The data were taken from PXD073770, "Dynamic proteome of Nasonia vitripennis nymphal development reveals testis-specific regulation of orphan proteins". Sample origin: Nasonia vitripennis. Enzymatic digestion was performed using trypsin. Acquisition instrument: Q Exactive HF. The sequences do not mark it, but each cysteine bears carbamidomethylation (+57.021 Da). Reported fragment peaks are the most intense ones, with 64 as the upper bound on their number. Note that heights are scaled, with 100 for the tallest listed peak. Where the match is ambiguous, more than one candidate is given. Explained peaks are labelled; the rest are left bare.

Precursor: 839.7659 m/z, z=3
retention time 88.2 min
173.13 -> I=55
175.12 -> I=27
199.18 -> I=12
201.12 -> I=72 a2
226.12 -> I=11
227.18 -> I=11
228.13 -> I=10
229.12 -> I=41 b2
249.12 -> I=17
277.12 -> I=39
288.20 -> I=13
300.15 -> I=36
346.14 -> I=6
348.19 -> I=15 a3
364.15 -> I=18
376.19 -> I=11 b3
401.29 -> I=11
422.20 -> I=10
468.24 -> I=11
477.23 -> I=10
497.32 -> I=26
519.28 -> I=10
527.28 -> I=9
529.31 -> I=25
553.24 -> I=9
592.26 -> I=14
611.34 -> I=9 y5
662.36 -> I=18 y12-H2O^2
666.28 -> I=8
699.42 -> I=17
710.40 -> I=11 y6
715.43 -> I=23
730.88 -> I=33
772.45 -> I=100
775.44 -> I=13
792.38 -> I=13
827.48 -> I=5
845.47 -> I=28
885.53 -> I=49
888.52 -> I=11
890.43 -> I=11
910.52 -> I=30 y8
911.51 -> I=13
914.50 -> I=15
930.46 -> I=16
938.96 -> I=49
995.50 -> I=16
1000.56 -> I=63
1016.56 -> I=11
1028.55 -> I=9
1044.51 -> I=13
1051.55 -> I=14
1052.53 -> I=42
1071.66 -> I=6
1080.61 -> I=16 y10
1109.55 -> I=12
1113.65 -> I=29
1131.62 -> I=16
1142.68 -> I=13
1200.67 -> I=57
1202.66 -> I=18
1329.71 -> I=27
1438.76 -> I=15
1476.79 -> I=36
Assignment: EVFEVASSDLVNM[Oxidation]GITVVSYTLK
Match confidence: strong
Runners-up: none
Modified residues: oxidation on M13
Calculated mass: 2516.2720 Da
Cleavages seen: 6 of 22
Source protein: Band 7 domain-containing protein (100122585, A0A7M7IVR6)
Residues the ladder does not order: E1-V2, E4-M13, G14-I15, T16-V17, S19-K23